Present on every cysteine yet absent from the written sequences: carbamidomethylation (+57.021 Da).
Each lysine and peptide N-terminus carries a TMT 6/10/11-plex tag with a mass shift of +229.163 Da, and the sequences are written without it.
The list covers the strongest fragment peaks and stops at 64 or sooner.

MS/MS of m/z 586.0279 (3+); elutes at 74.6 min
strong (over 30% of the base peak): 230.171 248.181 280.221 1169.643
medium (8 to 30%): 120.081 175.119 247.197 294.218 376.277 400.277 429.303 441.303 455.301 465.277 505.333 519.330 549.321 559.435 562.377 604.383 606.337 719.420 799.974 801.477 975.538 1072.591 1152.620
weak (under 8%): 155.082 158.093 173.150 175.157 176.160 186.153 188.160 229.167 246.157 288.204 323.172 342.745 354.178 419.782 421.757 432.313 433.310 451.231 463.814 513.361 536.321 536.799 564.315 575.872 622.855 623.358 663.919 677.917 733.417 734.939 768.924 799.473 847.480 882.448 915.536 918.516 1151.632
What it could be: {"KPPGAQLGFNIR": "99%"}
Modified residues: only the fixed ones
Chemical formula: C75[13C]8H136N20[15N]2O19
Intensity explained: 57%
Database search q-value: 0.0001
Taxon: Mus musculus
Precursor neutral mass: 1755.062 Da
Residues whose order the peaks leave open: none
Assignments:
- immonium F, 120.081
- internal PG, 155.082
- y1-NH3, 158.093
- y1, 175.119
- tag ion, 230.171
- y2, 288.204
- b1^2, 294.218
- internal PPGA, 323.172
- b2^2, 342.745
- internal PGAQ, 354.178
- b4^2, 419.782
- internal PPGAQ, 451.231
- b5^2, 455.301
- b6^2, 519.330
- y10^2, 536.799
- y4, 549.321
- a1, 559.435
- internal PPGAQL, 564.315
- b7^2, 575.872
- b8^2, 604.383
- y5, 606.337
- b9^2, 677.917
- y6, 719.420
- b10^2, 734.939
- y7, 847.480
- y8, 918.516
- y9, 975.538
- y10, 1072.591
- y11-NH3, 1152.620
- y11, 1169.643

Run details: The material is from Mus musculus. Sample conditions: material: spinal cord, Triton X-100 insoluble fraction; extract: 0.5% Triton X-100 insoluble fraction. Proteins were cut into peptides with trypsin. Tandem mass spectra were obtained on Orbitrap Fusion Lumos.